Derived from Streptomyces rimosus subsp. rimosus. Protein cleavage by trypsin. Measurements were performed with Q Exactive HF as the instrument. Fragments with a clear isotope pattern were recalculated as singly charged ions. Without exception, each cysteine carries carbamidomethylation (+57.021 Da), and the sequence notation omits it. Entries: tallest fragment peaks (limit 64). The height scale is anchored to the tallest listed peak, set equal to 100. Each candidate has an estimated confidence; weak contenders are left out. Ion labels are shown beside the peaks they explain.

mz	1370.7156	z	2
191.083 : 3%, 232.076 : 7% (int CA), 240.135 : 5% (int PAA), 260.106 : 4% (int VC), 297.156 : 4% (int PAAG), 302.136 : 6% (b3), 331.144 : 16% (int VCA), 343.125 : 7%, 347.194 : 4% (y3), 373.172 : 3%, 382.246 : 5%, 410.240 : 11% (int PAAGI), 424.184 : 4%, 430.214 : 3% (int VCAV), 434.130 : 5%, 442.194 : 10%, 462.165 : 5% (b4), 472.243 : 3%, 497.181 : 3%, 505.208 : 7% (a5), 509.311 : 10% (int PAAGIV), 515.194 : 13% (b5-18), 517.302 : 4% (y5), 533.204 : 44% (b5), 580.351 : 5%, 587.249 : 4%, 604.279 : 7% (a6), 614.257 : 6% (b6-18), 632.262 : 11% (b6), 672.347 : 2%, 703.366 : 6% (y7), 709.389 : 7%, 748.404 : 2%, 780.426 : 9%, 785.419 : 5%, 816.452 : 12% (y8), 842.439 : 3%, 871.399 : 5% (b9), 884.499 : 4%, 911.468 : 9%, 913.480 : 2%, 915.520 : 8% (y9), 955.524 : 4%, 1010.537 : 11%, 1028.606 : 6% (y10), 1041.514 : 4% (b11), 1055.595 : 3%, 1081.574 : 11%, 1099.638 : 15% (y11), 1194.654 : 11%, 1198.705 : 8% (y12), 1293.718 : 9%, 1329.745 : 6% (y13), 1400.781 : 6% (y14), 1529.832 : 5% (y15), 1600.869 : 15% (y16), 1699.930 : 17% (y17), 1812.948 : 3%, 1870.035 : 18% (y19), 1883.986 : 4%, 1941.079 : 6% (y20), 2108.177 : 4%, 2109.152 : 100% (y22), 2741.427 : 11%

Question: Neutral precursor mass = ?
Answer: The calculation (m/z − 1.00728) × 2 returns 2739.417 Da.

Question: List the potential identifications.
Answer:
1. SDVCAVPAAGIVAEAMVALVLADAVAEK [99%]